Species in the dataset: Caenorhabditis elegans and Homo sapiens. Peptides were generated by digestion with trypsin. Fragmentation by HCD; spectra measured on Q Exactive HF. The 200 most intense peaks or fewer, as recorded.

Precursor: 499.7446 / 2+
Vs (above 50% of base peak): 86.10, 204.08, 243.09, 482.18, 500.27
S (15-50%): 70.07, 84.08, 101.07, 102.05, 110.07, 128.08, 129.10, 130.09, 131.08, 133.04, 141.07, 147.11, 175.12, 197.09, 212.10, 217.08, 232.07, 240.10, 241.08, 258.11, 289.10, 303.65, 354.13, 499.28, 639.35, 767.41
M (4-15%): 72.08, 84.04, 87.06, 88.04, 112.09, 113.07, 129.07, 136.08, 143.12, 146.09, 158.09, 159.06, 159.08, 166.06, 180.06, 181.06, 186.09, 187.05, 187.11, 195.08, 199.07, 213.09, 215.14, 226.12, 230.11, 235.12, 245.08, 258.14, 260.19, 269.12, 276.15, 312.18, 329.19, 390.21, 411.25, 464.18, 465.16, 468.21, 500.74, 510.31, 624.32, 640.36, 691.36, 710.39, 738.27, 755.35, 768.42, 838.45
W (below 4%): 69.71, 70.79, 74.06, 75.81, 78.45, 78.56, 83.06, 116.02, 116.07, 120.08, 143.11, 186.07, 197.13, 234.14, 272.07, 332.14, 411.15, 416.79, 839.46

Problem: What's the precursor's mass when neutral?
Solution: Computed: 997.475 Da. Method: (m/z − 1.00728) × 2.

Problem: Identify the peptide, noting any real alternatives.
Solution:
1. C[Carbamidomethyl]AGAEVVHR, 0.99

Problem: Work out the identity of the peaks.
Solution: 72.08 Imm-V; 84.04 Imm-E-H2O; 102.05 Imm-E; 110.07 Imm-H; 112.09 Imm-R-NH3; 133.04 a1; 158.09 y1-NH3; 175.12 y1; 204.08 a2; 232.07 b2; 240.10 int(GAE-H2O); 258.11 int(GAE); 289.10 b3; 312.18 y2; 411.25 y3; 510.31 y4; 639.35 y5; 640.36 y5 iso1; 710.39 y6; 767.41 y7; 768.42 y7 iso1; 838.45 y8; 839.46 y8 iso1

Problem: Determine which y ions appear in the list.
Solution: y1, y2, y3, y4, y5, y6, y7 and y8.

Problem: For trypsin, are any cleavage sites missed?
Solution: Count: 0.

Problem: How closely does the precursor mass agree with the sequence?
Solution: Taking 499.7455 as the calculated m/z, the error equals -1.7 ppm.

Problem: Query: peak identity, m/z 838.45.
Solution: m/z 838.45 is labelled y8, which refers to the last 8 residues (AGAEVVHR), charge 1+.